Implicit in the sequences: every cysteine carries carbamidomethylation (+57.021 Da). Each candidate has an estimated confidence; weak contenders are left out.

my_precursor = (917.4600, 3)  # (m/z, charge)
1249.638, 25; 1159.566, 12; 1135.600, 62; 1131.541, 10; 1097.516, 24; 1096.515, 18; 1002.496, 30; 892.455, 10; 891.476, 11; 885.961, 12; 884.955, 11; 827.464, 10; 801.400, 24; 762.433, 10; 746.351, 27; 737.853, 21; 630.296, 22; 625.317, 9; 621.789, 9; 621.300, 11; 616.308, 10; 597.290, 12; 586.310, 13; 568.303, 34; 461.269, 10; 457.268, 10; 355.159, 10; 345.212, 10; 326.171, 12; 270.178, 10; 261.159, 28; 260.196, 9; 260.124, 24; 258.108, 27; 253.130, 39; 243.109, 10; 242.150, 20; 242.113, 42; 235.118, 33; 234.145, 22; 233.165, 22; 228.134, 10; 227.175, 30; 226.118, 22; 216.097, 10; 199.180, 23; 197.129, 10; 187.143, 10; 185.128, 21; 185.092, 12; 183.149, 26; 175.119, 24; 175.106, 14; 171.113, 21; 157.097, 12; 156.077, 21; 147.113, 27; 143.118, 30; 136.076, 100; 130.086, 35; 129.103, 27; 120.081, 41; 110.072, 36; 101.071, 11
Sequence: EQNKPDSSPLYIQNPFETSLNISK at M+1
Probability correct: 0.85
Alternatives: nothing close
Theoretical neutral mass: 2748.3606 Da
Explained intensity: 44%
Bonds covered: 11 of 23
Source protein: Poly(A) RNA polymerase, mitochondrial (MTPAP, Q9NVV4)
Taxon: Homo sapiens
Identified fragments: 101.071 = imm(Q) | 120.081 = imm(F) | 129.103 = y1-H2O | 130.086 = y1-NH3 | 136.076 = imm(Y) | 147.113 = y1 | 234.145 = y2 | 242.113 = b4-NH3(2+) | 258.108 = b2 | 461.269 = y4 | 568.303 = y10(2+) | 597.290 = b5 | 616.308 = y11-H2O(2+) | 621.300 = b11-H2O(2+) | 621.789 = b11-NH3(2+) | 625.317 = y11(2+) | 630.296 = b11(2+) | 762.433 = y7 | 891.476 = y8 | 1096.515 = b10 | 1097.516 = b10 isotope | 1135.600 = y10 | 1249.638 = y11

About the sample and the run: Organism: Homo sapiens. Sample conditions: material: prostate tissue, FFPE radical prostatectomy; method: Super-SILAC spike-in standard, Q Exactive; extract: whole cell protein extract, FASP digest, SAX fractionation. The protease here was trypsin. How were the ions fragmented? By HCD.